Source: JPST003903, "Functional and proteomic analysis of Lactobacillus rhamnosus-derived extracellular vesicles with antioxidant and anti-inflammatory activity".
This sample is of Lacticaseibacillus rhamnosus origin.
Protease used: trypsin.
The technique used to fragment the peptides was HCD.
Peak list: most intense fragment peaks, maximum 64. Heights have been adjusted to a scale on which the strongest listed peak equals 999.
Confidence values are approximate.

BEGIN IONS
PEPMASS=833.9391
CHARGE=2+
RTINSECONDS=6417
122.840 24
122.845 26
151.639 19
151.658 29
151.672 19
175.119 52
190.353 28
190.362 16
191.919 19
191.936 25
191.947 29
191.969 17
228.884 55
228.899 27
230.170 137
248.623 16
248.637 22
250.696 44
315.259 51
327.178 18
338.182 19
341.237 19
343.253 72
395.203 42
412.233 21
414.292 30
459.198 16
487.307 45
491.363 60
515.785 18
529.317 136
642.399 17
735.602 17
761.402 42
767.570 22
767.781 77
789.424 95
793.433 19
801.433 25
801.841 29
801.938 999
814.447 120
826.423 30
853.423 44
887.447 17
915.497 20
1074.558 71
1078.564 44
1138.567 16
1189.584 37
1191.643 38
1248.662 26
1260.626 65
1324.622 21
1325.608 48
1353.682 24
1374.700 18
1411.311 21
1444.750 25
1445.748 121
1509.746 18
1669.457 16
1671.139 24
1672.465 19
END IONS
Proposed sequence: [TMT6plex]-IADIGDTYIGPM[Oxidation]R
Confidence in the match: 0.99
Monoisotopic mass: 1665.8599 Da; Explained intensity: 63%; Stretches of unproven order: G5-D6, P11-M12
Peak labels: 175.12 is y1, 853.42 is y7, 1138.57 is y10, 1324.62 is y12, 343.25 is b1, 414.29 is b2, 529.32 is b3, 642.40 is b4, 814.45 is b6, 915.50 is b7, 1078.56 is b8, 1191.64 is b9, 1248.66 is b10, 412.23 is y4-CH4SO, 459.20 is y4-NH3, 789.42 is y7-CH4SO, 1074.56 is y10-CH4SO, 1189.58 is y11-CH4SO, 1260.63 is y12-CH4SO, 315.26 is a1, 801.94 is precursor-CH4SO^2, 230.17 is tag ion